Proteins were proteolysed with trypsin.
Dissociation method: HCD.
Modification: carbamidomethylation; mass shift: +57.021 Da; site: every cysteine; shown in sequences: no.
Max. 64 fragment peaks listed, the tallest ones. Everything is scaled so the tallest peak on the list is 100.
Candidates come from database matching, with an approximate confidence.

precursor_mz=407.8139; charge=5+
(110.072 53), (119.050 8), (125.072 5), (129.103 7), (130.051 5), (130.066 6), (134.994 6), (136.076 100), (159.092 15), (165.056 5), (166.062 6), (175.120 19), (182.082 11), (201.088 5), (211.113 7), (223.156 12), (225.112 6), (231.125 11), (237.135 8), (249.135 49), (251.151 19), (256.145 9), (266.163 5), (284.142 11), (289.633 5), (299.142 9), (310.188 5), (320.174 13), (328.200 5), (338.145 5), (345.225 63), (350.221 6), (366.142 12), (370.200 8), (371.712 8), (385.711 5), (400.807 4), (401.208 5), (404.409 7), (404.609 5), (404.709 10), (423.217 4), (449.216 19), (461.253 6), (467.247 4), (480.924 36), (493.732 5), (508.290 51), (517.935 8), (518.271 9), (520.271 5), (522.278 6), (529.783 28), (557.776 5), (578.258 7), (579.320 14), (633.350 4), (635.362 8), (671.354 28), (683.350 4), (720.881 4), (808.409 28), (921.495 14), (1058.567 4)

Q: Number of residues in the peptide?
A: 16 residues in total.

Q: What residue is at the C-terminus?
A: Arginine (R)

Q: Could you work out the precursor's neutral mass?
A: It is 2034.033 Da, since (m/z − 1.00728) × 5 gives that value.

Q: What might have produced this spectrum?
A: KHAEEPWVHLHYYGLR
Match probability: 0.99

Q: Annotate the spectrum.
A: 110.072 immonium H, 125.072 b2-NH3 2+, 136.076 immonium Y, 159.092 immonium W, 175.120 y1, 201.088 int(AE), 223.156 int(HL-CO), 225.112 b4-NH3 2+, 237.135 int(VH), 249.135 b2-NH3, 251.151 int(HL), 256.145 int(PW-CO), 266.163 b2, 284.142 int(PW), 289.633 b5-NH3 2+, 320.174 b3-NH3, 328.200 y3-NH3, 338.145 int(HAE), 345.225 y3, 350.221 int(VHL), 404.409 parent-NH3 5+, 404.609 parent-NH3 5+ iso1, 404.709 y6 2+, 423.217 int(WVH), 449.216 b4-NH3, 461.253 y7 2+, 480.924 y11 3+, 508.290 y4, 520.271 int(PWVH), 529.783 y8 2+, 557.776 b9 2+, 578.258 b5-NH3, 579.320 y9 2+, 633.350 int(PWVHL), 671.354 y5, 720.881 y11 2+, 808.409 y6, 921.495 y7, 1058.567 y8

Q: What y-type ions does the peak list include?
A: y1, y3, y4, y5, y6, y7, y8, y9 and y11.

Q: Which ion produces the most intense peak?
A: What appears at m/z 136.076 is immonium Y, namely the immonium ion of tyrosine.

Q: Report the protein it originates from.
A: DNA-directed RNA polymerase III subunit RPC5 (POLR3E, Q9NVU0), residues 199 to 214.

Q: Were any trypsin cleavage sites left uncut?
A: 1, C-terminal to K1.